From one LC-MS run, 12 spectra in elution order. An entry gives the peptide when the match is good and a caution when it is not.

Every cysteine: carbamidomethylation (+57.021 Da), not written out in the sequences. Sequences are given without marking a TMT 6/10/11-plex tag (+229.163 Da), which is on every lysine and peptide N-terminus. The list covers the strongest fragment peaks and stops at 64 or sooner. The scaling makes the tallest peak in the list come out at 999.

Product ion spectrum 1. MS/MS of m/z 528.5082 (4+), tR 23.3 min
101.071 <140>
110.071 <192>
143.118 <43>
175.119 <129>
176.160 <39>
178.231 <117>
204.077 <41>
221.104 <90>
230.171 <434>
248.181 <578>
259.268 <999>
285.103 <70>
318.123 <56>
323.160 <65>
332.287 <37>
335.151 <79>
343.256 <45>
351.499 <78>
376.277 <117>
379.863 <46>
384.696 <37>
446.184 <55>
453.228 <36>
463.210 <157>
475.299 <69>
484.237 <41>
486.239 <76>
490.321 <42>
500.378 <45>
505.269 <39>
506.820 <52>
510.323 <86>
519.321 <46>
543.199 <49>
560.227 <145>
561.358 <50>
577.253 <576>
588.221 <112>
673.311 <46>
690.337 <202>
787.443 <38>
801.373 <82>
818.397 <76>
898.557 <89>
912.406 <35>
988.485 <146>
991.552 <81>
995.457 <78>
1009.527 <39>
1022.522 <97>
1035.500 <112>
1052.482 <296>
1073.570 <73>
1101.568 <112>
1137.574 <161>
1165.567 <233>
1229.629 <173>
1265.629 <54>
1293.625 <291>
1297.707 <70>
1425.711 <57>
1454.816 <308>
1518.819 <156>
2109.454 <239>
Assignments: 175.119 -> y1 +R, 335.151 -> y2 +C, 463.210 -> y3 +Q, 577.253 -> y4 +N, 690.337 -> y5 +L, 818.397 -> y6 +Q, 995.457 -> b6, 1052.482 -> b7 +G, 351.499 -> b7+++, 1165.567 -> b8 +L, 1293.625 -> b9 +Q, 318.123 -> y2-NH3, 446.184 -> y3-NH3, 560.227 -> y4-NH3, 673.311 -> y5-NH3, 801.373 -> y6-NH3, 988.485 -> b7-CH4SO, 1101.568 -> b8-CH4SO, 1229.629 -> b9-CH4SO, 1137.574 -> a8, 1265.629 -> a9, 101.071 -> imm. Q, 110.071 -> imm. H, 230.171 -> intact tag
Interpretation: M(+15.99)HN(+0.98)TQHGLQQLNQCR
Assignment confidence: 75%
Other possibilities: M(+15.99)HNTQ(+0.98)HGLQQLNQCR (25%)
Too few site-determining ions to place the modification firmly.
From protein: Uncharacterized protein YxeD (yxeD, P54943) | Protein positions: 1-15 | Protein's organism: Bacillus subtilis

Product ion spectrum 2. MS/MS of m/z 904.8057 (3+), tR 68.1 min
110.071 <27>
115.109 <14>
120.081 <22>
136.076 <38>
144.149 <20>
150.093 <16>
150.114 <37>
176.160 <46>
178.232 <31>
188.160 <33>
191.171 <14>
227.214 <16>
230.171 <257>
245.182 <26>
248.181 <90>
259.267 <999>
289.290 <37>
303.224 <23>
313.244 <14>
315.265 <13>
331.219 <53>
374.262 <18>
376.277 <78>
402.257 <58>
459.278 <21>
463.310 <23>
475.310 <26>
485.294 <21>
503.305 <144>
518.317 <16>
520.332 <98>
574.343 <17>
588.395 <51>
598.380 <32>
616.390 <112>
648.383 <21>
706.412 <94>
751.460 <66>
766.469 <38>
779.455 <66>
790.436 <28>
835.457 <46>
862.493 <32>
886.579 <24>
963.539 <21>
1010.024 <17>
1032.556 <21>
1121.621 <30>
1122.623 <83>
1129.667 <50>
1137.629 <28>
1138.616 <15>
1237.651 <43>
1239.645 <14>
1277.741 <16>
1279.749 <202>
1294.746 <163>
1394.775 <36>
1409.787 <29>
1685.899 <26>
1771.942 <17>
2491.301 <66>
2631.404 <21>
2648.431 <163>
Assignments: none
Interpretation: unassigned

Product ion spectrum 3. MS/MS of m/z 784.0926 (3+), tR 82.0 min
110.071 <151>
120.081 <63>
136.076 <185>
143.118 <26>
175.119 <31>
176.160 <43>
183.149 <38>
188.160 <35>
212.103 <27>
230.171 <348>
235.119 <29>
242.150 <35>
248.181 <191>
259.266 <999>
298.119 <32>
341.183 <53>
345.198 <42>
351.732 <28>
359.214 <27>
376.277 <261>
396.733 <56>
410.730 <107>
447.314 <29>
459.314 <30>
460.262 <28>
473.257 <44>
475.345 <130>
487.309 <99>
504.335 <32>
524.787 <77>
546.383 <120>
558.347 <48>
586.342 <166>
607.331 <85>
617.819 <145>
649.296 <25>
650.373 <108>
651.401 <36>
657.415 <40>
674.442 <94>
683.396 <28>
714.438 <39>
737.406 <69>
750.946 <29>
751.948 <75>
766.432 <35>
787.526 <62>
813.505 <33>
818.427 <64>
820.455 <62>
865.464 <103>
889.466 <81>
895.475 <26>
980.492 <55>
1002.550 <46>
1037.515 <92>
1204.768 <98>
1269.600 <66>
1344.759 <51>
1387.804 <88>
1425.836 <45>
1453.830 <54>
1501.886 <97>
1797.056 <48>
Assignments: 376.277 -> y1 +K, 475.345 -> y2 +V, 546.383 -> y3 +A, 674.442 -> y4 +Q, 787.526 -> y5 +I, 487.309 -> b3 +ASV, 650.373 -> b4 +Y, 737.406 -> b5 +S, 865.464 -> b6 +Q, 980.492 -> b7 +N(+0.98), 1037.515 -> b8 +G, 657.415 -> y4-NH3, 1269.600 -> b10-H2O, 459.314 -> a3, 136.076 -> imm. Y, 230.171 -> intact tag
Interpretation: ASVYSQN(+0.98)GYSYLIQAVK
Assignment confidence: 99%
Mass error: -2.7 ppm | From protein: Spore germination protein B3 (gerBC, P39571) | Protein positions: 179-195 | Protein's organism: Bacillus subtilis

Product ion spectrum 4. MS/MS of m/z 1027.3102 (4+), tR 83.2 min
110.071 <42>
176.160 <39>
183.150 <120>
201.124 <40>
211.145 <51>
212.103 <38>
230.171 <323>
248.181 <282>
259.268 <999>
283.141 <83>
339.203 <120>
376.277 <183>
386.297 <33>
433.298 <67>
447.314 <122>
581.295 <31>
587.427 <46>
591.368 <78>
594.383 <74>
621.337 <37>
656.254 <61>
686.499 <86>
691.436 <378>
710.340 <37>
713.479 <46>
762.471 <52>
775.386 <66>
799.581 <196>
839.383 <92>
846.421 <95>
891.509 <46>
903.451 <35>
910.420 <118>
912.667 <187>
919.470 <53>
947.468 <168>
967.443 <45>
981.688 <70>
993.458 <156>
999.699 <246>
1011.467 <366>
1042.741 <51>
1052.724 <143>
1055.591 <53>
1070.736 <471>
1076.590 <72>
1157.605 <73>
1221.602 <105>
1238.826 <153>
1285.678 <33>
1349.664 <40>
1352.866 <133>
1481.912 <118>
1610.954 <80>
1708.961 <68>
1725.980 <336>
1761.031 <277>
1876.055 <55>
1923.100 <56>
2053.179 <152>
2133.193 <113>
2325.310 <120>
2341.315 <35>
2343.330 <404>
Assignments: 376.277 -> y1 +K, 433.298 -> y2 +G, 591.368 -> y4 +GT, 891.509 -> y7 +AQT, 1076.590 -> y9 +GQ, 1761.031 -> y13, 1876.055 -> y14 +N(+0.98), 2133.193 -> y17 +GLS, 2343.330 -> y19 +PL, 581.295 -> b3 +M(+15.99)GF, 710.340 -> b4 +E, 839.383 -> b5 +E, 910.420 -> b6 +A, 1011.467 -> b7 +T, 1221.602 -> b9 +PI, 1349.664 -> b10 +Q, 2325.310 -> y19-H2O, 775.386 -> b5-CH4SO, 846.421 -> b6-CH4SO, 947.468 -> b7-CH4SO, 993.458 -> b7-H2O, 1157.605 -> b9-CH4SO, 339.203 -> internal PIQ, 230.171 -> intact tag
Interpretation: M(+15.99)GFEEATPIQAQTIPLGLSN(+0.98)KDVIGQAQTGTGK as its M+1 isotope
Assignment confidence: 85%
From protein: DEAD-box ATP-dependent RNA helicase CshA (cshA, P96614) | Protein positions: 21-53 | Protein's organism: Bacillus subtilis

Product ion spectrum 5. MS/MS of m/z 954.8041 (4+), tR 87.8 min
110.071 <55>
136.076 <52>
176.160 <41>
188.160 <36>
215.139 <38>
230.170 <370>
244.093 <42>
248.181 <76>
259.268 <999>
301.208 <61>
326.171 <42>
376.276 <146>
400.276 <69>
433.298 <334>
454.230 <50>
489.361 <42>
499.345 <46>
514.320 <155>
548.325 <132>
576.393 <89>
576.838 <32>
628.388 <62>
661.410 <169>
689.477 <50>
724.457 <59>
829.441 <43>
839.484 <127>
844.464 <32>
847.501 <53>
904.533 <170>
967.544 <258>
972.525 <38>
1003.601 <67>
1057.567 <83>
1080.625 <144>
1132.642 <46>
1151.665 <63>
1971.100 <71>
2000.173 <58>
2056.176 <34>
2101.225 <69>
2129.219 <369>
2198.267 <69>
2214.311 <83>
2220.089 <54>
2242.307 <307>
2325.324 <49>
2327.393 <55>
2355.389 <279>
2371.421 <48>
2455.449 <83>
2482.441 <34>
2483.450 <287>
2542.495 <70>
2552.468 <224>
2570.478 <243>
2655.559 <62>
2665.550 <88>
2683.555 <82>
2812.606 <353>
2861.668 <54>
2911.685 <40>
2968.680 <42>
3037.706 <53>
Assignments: 376.276 -> y1 +K, 433.298 -> y2 +G, 548.325 -> y3 +D, 661.410 -> y4 +L, 904.533 -> y7 +GSV, 1003.601 -> y8 +V, 1132.642 -> y9 +E, 301.208 -> b1 +A, 400.276 -> b2 +V, 499.345 -> b3 +V, 628.388 -> b4 +E, 844.464 -> b6 +SE, 972.525 -> b7 +Q, 2000.173 -> b12, 2129.219 -> b13 +E, 2242.307 -> b14 +L, 2355.389 -> b15 +L, 2483.450 -> b16 +Q, 2570.478 -> b17 +S, 2683.555 -> b18 +L, 2812.606 -> b19 +E, 2911.685 -> b20 +V, 2968.680 -> b21 +G, 2552.468 -> b17-H2O, 2665.550 -> b18-H2O, 3037.706 -> b22-H2O, 2101.225 -> a13, 2214.311 -> a14, 2327.393 -> a15, 2455.449 -> a16, 2542.495 -> a17, 2655.559 -> a18, 230.170 -> intact tag
Interpretation: AVVESEQANKKQELLQSLEVGSVLDGK as its M+1 isotope
Assignment confidence: 99%
From protein: Small ribosomal subunit protein bS1 homolog (ypfD, P38494) | Protein positions: 168-194 | Protein's organism: Bacillus subtilis

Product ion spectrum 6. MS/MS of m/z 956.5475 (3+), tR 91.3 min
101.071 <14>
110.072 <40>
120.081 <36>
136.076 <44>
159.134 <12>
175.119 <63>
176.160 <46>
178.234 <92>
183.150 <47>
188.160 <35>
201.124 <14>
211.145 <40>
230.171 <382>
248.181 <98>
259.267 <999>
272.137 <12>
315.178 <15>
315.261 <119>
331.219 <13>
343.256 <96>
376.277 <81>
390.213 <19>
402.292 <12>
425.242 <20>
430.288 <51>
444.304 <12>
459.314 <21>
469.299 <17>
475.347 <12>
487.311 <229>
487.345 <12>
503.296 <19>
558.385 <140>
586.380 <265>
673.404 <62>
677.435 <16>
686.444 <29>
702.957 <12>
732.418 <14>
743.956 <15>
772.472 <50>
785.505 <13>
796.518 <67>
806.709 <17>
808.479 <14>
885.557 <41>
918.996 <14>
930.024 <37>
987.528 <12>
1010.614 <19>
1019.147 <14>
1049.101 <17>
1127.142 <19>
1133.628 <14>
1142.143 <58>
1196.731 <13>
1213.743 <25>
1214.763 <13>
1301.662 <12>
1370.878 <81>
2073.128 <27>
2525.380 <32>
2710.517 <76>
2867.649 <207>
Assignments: 175.119 -> y1 +R, 390.213 -> y3 +TN, 503.296 -> y4 +I, 673.404 -> y6 +GI, 772.472 -> y7 +V, 885.557 -> y8 +L, 1370.878 -> y10 +QK, 2525.380 -> y21, 343.256 -> b1 +I, 430.288 -> b2 +S, 487.311 -> b3 +G, 586.380 -> b4 +V, 796.518 -> b6 +PI, 1010.614 -> b8 +VN(+0.98), 272.137 -> y2-NH3, 677.435 -> y10-NH3++, 469.299 -> b3-H2O, 315.261 -> a1, 402.292 -> a2, 459.314 -> a3, 558.385 -> a4, 2867.649 -> prec, 425.242 -> internal PIVN(+0.98), 101.071 -> imm. Q, 230.171 -> intact tag
Interpretation: ISGVPIVN(+0.98)NEEDQKLVGIITNR
Assignment confidence: 85%
Other possibilities: ISGVPIVNN(+0.98)EEDQKLVGIITNR (10%)
Too few site-determining ions to place the modification firmly.
Mass error: +1.3 ppm | From protein: Inosine-5'-monophosphate dehydrogenase (guaB, P21879) | Protein positions: 120-141 | Protein's organism: Bacillus subtilis

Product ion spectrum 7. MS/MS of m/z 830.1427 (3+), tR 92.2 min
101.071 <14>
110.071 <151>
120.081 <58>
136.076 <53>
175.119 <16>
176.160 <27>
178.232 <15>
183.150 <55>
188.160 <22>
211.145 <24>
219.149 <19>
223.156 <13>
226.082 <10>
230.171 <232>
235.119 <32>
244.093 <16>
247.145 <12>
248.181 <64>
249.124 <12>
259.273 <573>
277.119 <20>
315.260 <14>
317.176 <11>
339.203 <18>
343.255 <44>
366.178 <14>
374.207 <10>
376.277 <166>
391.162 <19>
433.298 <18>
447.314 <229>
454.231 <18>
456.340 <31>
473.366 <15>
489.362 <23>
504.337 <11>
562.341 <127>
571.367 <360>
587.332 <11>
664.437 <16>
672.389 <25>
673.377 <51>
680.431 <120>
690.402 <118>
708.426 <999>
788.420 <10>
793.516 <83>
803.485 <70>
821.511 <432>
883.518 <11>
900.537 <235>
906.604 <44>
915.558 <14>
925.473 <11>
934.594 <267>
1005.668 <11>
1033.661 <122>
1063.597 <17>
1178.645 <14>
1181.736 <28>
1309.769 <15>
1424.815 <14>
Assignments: 376.277 -> y1 +K, 447.314 -> y2 +A, 562.341 -> y3 +D, 690.402 -> y4 +Q, 803.485 -> y5 +L, 900.537 -> y6 +P, 1063.597 -> y7 +Y, 343.255 -> b1 +L, 456.340 -> b2 +I, 571.367 -> b3 +D, 708.426 -> b4 +H, 821.511 -> b5 +I, 934.594 -> b6 +I, 1033.661 -> b7 +V, 1309.769 -> b9 +FE, 672.389 -> y4-H2O, 673.377 -> y4-NH3, 883.518 -> y6-NH3, 315.260 -> a1, 680.431 -> a4, 793.516 -> a5, 906.604 -> a6, 1005.668 -> a7, 183.150 -> internal PL-CO, 211.145 -> internal PL, 219.149 -> internal VF-CO, 226.082 -> internal EN-H2O, 244.093 -> internal EN, 247.145 -> internal VF, 249.124 -> internal FE-CO, 277.119 -> internal FE, 339.203 -> internal PLQ, 366.178 -> internal IDH, 374.207 -> internal YPL, 391.162 -> internal FEN, 454.231 -> internal PLQD, 101.071 -> imm. Q, 110.071 -> imm. H, 120.081 -> imm. F, 136.076 -> imm. Y, 230.171 -> intact tag
Interpretation: LIDHIIVFENYPLQDAK as its M+2 isotope
Assignment confidence: 80%
Other possibilities: LIDHIIVFEN(+0.98)YPLQDAK as its M+1 isotope (15%)
The 1 Da shift has two readings: isotope or deamidation.
From protein: Surfactin synthase subunit 3 (srfAC, Q08787) | Protein positions: 348-364 | Protein's organism: Bacillus subtilis

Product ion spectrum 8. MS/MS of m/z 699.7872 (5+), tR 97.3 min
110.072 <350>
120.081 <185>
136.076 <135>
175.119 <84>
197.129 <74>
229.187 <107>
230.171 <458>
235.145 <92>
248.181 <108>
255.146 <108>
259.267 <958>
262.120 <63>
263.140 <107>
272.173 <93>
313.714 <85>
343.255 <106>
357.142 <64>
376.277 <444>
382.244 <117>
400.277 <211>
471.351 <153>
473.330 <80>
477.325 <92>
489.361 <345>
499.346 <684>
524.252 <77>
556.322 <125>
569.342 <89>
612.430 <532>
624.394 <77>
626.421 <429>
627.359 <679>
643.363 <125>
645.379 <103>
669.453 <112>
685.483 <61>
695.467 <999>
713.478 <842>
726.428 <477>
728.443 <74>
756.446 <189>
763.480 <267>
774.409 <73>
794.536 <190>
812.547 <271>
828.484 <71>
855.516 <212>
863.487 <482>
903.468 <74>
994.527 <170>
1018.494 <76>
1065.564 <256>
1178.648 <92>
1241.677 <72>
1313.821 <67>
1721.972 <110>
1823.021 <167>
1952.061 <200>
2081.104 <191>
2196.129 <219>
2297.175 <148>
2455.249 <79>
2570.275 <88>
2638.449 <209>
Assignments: 175.119 -> y1 +R, 272.173 -> y2 +P, 556.322 -> y5 +AVN, 627.359 -> y6 +A, 726.428 -> y7 +V, 863.487 -> y8 +H, 994.527 -> y9 +M, 1065.564 -> y10 +A, 1178.648 -> y11 +I, 1721.972 -> y14 +AKD, 1823.021 -> y15 +T, 1952.061 -> y16 +E, 2081.104 -> y17 +E, 2196.129 -> y18 +D, 2297.175 -> y19 +T, 2455.249 -> y21 +GT, 2570.275 -> y22 +N(+0.98), 343.255 -> b1 +I, 400.277 -> b2 +G, 499.346 -> b3 +V, 612.430 -> b4 +L, 713.478 -> b5 +T, 812.547 -> b6 +V, 255.146 -> y2-NH3, 695.467 -> b5-H2O, 794.536 -> b6-H2O, 471.351 -> a3, 685.483 -> a5, 645.379 -> internal TAKD, 110.072 -> imm. H, 230.171 -> intact tag
Interpretation: IGVLTVLN(+0.98)GTTDEETAKDIAMHVAAVNPR
Assignment confidence: 60%
Other possibilities: IGVLTVLNGTTDEETAKDIAMHVAAVNPR as its M+1 isotope (30%)
The 1 Da shift has two readings: isotope or deamidation.
From protein: Elongation factor Ts (tsf, P80700) | Protein positions: 162-190 | Protein's organism: Bacillus subtilis

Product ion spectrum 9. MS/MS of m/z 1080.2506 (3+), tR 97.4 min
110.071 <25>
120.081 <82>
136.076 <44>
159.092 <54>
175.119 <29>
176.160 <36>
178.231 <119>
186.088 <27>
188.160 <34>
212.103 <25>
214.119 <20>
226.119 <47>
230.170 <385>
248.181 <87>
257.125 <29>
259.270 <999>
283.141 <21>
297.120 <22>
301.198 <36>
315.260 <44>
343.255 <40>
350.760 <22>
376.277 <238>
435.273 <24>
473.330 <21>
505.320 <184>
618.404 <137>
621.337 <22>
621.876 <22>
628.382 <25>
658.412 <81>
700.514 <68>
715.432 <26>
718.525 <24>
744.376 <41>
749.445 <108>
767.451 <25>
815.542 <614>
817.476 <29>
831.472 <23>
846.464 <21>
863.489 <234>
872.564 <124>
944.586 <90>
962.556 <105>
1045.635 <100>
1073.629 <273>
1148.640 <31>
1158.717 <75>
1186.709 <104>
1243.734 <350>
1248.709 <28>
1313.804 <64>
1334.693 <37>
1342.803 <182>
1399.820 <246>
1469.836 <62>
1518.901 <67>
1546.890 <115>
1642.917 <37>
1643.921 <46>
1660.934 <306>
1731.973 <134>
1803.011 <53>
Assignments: 376.277 -> y1 +K, 505.320 -> y2 +E, 618.404 -> y3 +I, 749.445 -> y4 +M, 863.489 -> y5 +N, 962.556 -> y6 +V, 1148.640 -> y7 +W, 1334.693 -> y9 +GE, 343.255 -> b1 +L, 700.514 -> b2 +K, 350.760 -> b2++, 815.542 -> b3 +N(+0.98), 944.586 -> b4 +E, 1073.629 -> b5 +E, 1186.709 -> b6 +I, 1243.734 -> b7 +G, 1342.803 -> b8 +V, 1399.820 -> b9 +G, 1546.890 -> b10 +F, 1660.934 -> b11 +N, 1731.973 -> b12 +A, 1803.011 -> b13 +A, 846.464 -> y5-NH3, 1642.917 -> b11-H2O, 1643.921 -> b11-NH3, 315.260 -> a1, 1045.635 -> a5, 1158.717 -> a6, 1518.901 -> a10, 186.088 -> internal NA, 214.119 -> internal VN, 257.125 -> internal NAA, 120.081 -> imm. F, 159.092 -> imm. W, 230.170 -> intact tag
Interpretation: LKN(+0.98)EEIGVGFNAATGEWVNMIEK as its M+1 isotope
Assignment confidence: 90%
From protein: Chaperonin GroEL (groEL, P28598) | Protein positions: 466-488 | Protein's organism: Bacillus subtilis

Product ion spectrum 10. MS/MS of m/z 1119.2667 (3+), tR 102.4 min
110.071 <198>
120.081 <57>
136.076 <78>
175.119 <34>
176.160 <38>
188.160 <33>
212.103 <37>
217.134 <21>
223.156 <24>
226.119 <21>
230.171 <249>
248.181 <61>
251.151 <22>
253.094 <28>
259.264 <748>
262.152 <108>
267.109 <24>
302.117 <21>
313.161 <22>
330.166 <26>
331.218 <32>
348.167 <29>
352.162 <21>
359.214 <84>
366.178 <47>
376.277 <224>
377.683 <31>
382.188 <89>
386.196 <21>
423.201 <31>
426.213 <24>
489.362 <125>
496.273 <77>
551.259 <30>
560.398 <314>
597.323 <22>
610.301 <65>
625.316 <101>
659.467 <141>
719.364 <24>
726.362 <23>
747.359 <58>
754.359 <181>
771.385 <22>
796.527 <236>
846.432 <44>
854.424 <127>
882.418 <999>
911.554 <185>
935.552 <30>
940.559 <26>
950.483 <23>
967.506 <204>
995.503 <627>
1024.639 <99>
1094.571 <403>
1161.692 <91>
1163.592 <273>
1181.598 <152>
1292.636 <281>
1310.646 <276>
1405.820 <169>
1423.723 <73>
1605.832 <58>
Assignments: 376.277 -> y1 +K, 489.362 -> y2 +L, 560.398 -> y3 +A, 659.467 -> y4 +V, 796.527 -> y5 +H, 911.554 -> y6 +D, 1024.639 -> y7 +I, 1161.692 -> y8 +H, 1405.820 -> y10 +PF, 359.214 -> b1 +E, 496.273 -> b2 +H, 625.316 -> b3 +E, 313.161 -> b3++, 754.359 -> b4 +E, 377.683 -> b4++, 882.418 -> b5 +Q, 995.503 -> b6 +I, 1094.571 -> b7 +V, 1181.598 -> b8 +S, 1310.646 -> b9 +E, 1423.723 -> b10 +I, 1163.592 -> b8-H2O, 1292.636 -> b9-H2O, 1605.832 -> b12-H2O, 331.218 -> a1, 597.323 -> a3, 726.362 -> a4, 854.424 -> a5, 967.506 -> a6, 223.156 -> internal HI-CO, 251.151 -> internal HI, 253.094 -> internal DH, 267.109 -> internal HE, 330.166 -> internal SEI, 352.162 -> internal DHV, 366.178 -> internal HID, 382.188 -> internal PFH, 423.201 -> internal DHVA, 610.301 -> internal PFHID, 747.359 -> internal PFHIDH, 110.071 -> imm. H, 120.081 -> imm. F, 136.076 -> imm. Y, 230.171 -> intact tag
Interpretation: EHEEQIVSEILSYYPFHIDHVALK as its M+1 isotope
Assignment confidence: 99%
From protein: Spore coat protein S (cotS, P46914) | Protein positions: 5-28 | Protein's organism: Bacillus subtilis

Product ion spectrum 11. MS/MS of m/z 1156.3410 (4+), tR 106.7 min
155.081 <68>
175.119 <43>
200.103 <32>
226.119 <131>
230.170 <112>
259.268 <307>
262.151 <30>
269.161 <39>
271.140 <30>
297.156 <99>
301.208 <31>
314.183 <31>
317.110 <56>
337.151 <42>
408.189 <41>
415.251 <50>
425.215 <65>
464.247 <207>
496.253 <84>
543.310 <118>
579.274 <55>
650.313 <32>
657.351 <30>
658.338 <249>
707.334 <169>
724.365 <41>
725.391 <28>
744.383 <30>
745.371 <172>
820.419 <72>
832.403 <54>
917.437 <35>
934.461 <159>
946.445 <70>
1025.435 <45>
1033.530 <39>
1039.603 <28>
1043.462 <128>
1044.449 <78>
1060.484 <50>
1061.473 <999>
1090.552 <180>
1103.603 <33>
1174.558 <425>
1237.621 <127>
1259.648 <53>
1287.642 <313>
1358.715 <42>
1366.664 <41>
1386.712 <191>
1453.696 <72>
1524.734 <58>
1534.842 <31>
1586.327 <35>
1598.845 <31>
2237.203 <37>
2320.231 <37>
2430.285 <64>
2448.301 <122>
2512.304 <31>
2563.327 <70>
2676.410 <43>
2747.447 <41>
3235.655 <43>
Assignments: 175.119 -> y1 +R, 262.151 -> y2 +S, 464.247 -> y4 +TT, 579.274 -> y5 +D, 650.313 -> y6 +A, 707.334 -> y7 +G, 820.419 -> y8 +L, 934.461 -> y9 +N, 1033.530 -> y10 +V, 1090.552 -> y11 +G, 1237.621 -> y12 +F, 1366.664 -> y13 +E, 1453.696 -> y14 +S, 1524.734 -> y15 +A, 2237.203 -> y19, 2512.304 -> y21 +QM(+15.99), 3235.655 -> y29, 301.208 -> b1 +A, 415.251 -> b2 +N, 543.310 -> b3 +Q, 658.338 -> b4 +N(+0.98), 745.371 -> b5 +S, 832.403 -> b6 +S, 946.445 -> b7 +N, 1061.473 -> b8 +D, 1174.558 -> b9 +L, 1287.642 -> b10 +L, 1386.712 -> b11 +V, 917.437 -> y9-NH3, 2320.231 -> y20-CH4SO, 2448.301 -> y21-CH4SO, 2563.327 -> y22-CH4SO, 2676.410 -> y23-CH4SO, 2747.447 -> y24-CH4SO, 1043.462 -> b8-H2O, 1044.449 -> b8-NH3, 1259.648 -> a10, 1358.715 -> a11, 155.081 -> internal PG, 200.103 -> internal AQ, 226.119 -> internal PGA, 271.140 -> internal AAQ, 297.156 -> internal PGAA, 317.110 -> internal SND, 425.215 -> internal PGAAQ, 496.253 -> internal PGAAQA, 230.170 -> intact tag
Interpretation: ANQN(+0.98)SSNDLLVPGAAQAIDQM(+15.99)KLEIASEFGVNLGADTTSR as its M+1 isotope
Assignment confidence: 90%
From protein: Small, acid-soluble spore protein B (sspB, P04832) | Protein positions: 2-41 | Protein's organism: Bacillus subtilis

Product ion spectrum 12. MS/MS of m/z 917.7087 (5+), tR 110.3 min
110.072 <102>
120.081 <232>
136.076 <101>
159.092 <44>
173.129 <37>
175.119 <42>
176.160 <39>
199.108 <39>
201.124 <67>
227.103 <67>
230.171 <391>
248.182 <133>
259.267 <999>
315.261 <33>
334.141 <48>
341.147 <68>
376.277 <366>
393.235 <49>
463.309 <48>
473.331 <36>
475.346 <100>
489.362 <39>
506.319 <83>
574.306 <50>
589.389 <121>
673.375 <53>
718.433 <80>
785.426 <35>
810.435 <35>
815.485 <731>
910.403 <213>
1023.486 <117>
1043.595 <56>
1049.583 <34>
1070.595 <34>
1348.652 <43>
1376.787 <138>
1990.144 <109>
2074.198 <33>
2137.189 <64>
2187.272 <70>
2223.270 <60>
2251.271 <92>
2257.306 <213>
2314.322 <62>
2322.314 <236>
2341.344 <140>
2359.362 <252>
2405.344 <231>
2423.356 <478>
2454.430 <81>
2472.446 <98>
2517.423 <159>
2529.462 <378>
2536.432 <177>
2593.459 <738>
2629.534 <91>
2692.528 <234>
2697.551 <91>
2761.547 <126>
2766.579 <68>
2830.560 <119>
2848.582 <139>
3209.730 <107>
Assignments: 376.277 -> y1 +K, 475.346 -> y2 +V, 589.389 -> y3 +N, 718.433 -> y4 +E, 815.485 -> y5 +P, 1043.595 -> y7 +DI, 393.235 -> b1 +Y, 506.319 -> b2 +L, 1376.787 -> b8, 2251.271 -> b13, 2322.314 -> b14 +A, 2423.356 -> b15 +T, 2536.432 -> b16 +I, 2593.459 -> b17 +G, 2692.528 -> b18 +V, 3209.730 -> b23, 2074.198 -> b12-CH4SO, 2187.272 -> b13-CH4SO, 2359.362 -> b15-CH4SO, 2405.344 -> b15-H2O, 2472.446 -> b16-CH4SO, 2529.462 -> b17-CH4SO, 2761.547 -> b19-H2O, 2848.582 -> b20-H2O, 2223.270 -> a13, 173.129 -> internal SI-CO, 199.108 -> internal PE-CO, 201.124 -> internal SI, 227.103 -> internal PE, 334.141 -> internal FAD, 341.147 -> internal PEN, 120.081 -> imm. F, 136.076 -> imm. Y, 230.171 -> intact tag
Interpretation: YLPATEKDKQEM(+15.99)LATIGVSSIDDLFADIPENVK as its M+1 isotope
Assignment confidence: 99%
From protein: Probable glycine dehydrogenase (decarboxylating) subunit 1 (gcvPA, P54376) | Protein positions: 5-37 | Protein's organism: Bacillus subtilis

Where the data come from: The specimen is from Bacillus subtilis PY79. The sample: strain: PY79; material: mature spores; extract: high pH reversed-phase peptide fraction; fraction: 5. Proteolysis: trypsin. Which instrument? Orbitrap Fusion.